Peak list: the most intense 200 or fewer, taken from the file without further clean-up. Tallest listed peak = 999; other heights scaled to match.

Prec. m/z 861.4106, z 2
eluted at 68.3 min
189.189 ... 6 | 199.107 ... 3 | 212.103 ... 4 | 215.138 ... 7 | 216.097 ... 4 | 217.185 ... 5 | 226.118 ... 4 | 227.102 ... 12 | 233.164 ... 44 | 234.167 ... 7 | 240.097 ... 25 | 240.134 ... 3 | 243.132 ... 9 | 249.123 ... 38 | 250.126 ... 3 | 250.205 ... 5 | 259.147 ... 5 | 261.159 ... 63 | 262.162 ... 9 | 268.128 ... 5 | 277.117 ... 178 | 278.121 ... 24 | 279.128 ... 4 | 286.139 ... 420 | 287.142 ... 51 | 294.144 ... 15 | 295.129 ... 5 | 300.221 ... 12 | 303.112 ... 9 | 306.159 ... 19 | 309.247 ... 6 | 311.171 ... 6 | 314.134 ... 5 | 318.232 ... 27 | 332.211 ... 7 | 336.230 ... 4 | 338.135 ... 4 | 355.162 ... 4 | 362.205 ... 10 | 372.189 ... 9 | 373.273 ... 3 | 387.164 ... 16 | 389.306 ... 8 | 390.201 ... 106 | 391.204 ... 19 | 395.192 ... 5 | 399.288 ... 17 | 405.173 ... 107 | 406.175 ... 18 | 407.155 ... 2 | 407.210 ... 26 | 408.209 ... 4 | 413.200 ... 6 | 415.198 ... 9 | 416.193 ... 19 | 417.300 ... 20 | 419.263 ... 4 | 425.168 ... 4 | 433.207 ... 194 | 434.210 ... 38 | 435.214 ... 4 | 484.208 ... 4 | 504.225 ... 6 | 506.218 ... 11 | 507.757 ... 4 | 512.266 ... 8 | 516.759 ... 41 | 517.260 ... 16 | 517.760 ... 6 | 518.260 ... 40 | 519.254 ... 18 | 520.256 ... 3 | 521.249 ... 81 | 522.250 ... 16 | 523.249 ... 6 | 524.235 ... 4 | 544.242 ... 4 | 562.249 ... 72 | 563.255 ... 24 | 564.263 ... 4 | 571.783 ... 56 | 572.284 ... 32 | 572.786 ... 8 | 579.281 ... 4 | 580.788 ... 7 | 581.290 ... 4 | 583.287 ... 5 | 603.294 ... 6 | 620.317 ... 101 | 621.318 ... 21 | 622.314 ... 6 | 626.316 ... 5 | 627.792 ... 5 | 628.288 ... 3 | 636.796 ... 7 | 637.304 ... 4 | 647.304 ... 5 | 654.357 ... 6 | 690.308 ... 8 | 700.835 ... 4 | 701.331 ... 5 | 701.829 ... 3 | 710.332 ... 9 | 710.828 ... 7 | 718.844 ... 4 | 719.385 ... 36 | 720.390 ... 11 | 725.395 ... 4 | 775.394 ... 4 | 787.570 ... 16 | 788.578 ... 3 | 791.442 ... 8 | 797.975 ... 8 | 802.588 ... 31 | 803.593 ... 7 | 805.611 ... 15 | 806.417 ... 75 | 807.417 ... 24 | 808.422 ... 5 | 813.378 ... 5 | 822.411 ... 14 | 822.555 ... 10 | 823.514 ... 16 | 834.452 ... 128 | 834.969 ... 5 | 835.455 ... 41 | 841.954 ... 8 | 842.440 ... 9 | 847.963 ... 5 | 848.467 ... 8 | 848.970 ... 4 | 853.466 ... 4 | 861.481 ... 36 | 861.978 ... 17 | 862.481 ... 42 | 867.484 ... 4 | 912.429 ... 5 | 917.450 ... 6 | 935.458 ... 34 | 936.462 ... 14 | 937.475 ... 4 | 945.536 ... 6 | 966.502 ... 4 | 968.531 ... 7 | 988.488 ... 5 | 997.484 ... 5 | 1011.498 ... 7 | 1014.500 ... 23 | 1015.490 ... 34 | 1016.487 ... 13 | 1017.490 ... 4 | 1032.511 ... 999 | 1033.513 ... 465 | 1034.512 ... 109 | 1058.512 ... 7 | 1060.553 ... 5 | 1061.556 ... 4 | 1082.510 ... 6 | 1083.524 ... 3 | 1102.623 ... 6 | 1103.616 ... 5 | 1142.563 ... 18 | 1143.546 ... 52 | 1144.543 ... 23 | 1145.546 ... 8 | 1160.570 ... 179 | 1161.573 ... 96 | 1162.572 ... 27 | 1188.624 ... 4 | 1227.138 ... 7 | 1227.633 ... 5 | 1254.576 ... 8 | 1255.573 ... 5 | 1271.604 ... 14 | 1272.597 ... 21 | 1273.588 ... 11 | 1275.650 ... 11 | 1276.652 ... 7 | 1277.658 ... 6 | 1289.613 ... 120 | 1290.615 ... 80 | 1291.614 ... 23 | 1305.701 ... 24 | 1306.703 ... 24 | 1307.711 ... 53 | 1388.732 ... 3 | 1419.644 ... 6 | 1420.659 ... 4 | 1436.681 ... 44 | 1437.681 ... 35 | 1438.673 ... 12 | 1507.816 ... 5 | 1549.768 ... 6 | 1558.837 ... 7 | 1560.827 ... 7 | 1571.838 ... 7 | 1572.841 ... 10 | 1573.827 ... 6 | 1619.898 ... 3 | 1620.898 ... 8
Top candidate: (carb)-EIFEQPESVVNTMR
Posterior probability: 0.99
Modified residues: carbamylation on the N-terminus; Formula: C73H116N20O26S; Monoisotopic mass: 1720.8090 Da; Matched intensity: 81%; Source protein: Glutamine--fructose-6-phosphate aminotransferase [isomerizing] 1 (GFPT1, Q06210); Location: 346-359; Neutral mass: 1720.807 Da
Annotation:
- internal PE-CO, 199.11
- internal NT, 216.10
- internal QP, 226.12
- internal PE, 227.10
- internal IF-CO, 233.16
- internal IF-CO 13C, 234.17
- internal FE-CO, 249.12
- internal FE-CO 13C, 250.13
- internal IF, 261.16
- internal IF 13C, 262.16
- b2-H2O, 268.13
- internal FE, 277.12
- internal FE 13C, 278.12
- b2, 286.14
- b2 13C, 287.14
- y2, 306.16
- internal PES, 314.13
- internal EQP, 355.16
- internal IFE-H2O, 372.19
- internal FEQ-H2O, 387.16
- internal IFE, 390.20
- internal IFE 13C, 391.20
- internal FEQ, 405.17
- internal FEQ 13C, 406.18
- y3, 407.21
- internal PESV, 413.20
- b3-H2O, 415.20
- b3, 433.21
- b3 13C, 434.21
- b3 13C2, 435.21
- y4-NH3, 504.23
- y9-H2O(2+), 507.76
- y9(2+), 516.76
- y9(2+) 13C, 517.26
- y9(2+) 13C2, 517.76
- internal IFEQ, 518.26
- y4, 521.25
- y4 13C, 522.25
- y4 13C2, 523.25
- b4-H2O, 544.24
- b4, 562.25
- b4 13C, 563.26
- b4 13C2, 564.26
- y10-H2O(2+), 571.78
- y10-H2O(2+) 13C, 572.28
- y10-H2O(2+) 13C2, 572.79
- y10(2+), 580.79
- y10(2+) 13C, 581.29
- y5-NH3, 603.29
- y5, 620.32
- y5 13C, 621.32
- internal PESVVN, 626.32
- y11-NH3(2+), 636.80
- b5, 690.31
- y12-NH3(2+), 710.33
- y12-NH3(2+) 13C, 710.83
- y12(2+), 718.84
- y6, 719.39
- y6 13C, 720.39
- y7, 806.42
- y7 13C, 807.42
- y7 13C2, 808.42
- y8-H2O, 917.45
- y8, 935.46
- y8 13C, 936.46
- y9-H2O, 1014.50
- y9-NH3, 1015.49
- y9-NH3 13C, 1016.49
- y9-NH3 13C2, 1017.49
- y9, 1032.51
- y9 13C, 1033.51
- y9 13C2, 1034.51
- y10-H2O, 1142.56
- y10-NH3, 1143.55
- y10-NH3 13C, 1144.54
- y10-NH3 13C2, 1145.55
- y10, 1160.57
- y10 13C, 1161.57
- y10 13C2, 1162.57
- y11-H2O, 1271.60
- y11-NH3, 1272.60
- y11, 1289.61
- y11 13C, 1290.62
- y11 13C2, 1291.61
- y12-NH3, 1419.64
- y12-NH3 13C, 1420.66
- y12, 1436.68
- y12 13C, 1437.68
- y12 13C2, 1438.67
- y13, 1549.77

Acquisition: Sample species: Homo sapiens. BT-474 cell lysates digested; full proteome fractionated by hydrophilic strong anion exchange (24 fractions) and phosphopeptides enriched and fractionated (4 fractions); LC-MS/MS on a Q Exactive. Sample conditions: strain: BT-474; material: cultured breast cancer cells; extract: full proteome, hydrophilic strong anion exchange fractionation; fraction: 13. The protease used was trypsin. Fragmentation type: HCD.